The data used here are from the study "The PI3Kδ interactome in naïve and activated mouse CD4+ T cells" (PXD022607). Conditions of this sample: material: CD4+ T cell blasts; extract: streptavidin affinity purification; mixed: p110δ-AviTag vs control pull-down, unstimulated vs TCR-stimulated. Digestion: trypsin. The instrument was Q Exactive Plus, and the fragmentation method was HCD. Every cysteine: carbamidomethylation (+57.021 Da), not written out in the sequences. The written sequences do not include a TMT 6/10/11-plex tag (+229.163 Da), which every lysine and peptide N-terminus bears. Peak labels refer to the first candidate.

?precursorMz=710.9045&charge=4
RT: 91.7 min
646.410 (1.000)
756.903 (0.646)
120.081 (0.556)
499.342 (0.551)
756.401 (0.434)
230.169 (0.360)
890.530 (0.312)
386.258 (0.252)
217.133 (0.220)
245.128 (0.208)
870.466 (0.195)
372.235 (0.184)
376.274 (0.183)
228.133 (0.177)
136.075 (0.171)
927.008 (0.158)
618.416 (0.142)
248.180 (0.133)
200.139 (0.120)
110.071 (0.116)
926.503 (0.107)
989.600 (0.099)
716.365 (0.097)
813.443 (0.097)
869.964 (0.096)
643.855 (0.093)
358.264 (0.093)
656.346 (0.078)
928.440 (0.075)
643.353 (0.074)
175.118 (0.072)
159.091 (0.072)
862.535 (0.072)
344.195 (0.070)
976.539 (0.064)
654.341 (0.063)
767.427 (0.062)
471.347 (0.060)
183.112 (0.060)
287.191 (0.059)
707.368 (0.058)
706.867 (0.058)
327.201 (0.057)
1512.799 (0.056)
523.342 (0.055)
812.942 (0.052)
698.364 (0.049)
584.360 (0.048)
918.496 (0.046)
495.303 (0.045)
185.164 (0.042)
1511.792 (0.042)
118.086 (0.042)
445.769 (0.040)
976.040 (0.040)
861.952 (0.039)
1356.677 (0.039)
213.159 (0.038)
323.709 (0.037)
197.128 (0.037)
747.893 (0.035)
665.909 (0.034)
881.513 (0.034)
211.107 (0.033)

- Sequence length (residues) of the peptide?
  Residues: 22.

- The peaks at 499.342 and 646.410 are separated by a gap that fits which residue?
  The distance between the peaks is 147.068, which fits the residue mass of phenylalanine (F), 147.068.

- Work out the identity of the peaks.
  y1 118.086
imm(F) 120.081
internal-VL-CO 185.164
internal-VL 213.159
internal-FP-CO 217.133
y3-H2O 228.133
cleaved tag 230.169
internal-FP 245.128
b1 287.191
internal-VLN 327.201
internal-PFV 344.195
a2 358.264
b2 386.258
a3 471.347
b3 499.342
internal-PEK 584.360
a4 618.416
y10²⁺ 643.353
y10²⁺ iso1 643.855
b4 646.410
y7 716.365
y12-NH3²⁺ 747.893
y12²⁺ 756.401
y12²⁺ iso1 756.903
y13²⁺ 812.942
y13²⁺ iso1 813.443
a6 862.535
y14²⁺ 869.964
y14²⁺ iso1 870.466
b6 890.530
y15²⁺ 926.503
y15²⁺ iso1 927.008
y9 928.440
y16²⁺ 976.040
y16²⁺ iso1 976.539
b7 989.600
y12 1511.792
y12 iso1 1512.799

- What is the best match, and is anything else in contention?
  GVLFPFVLNLPEKPDRGEQGAV
How sure: high

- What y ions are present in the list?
  y1, y7, y9, y10, y12, y13, y14, y15 and y16.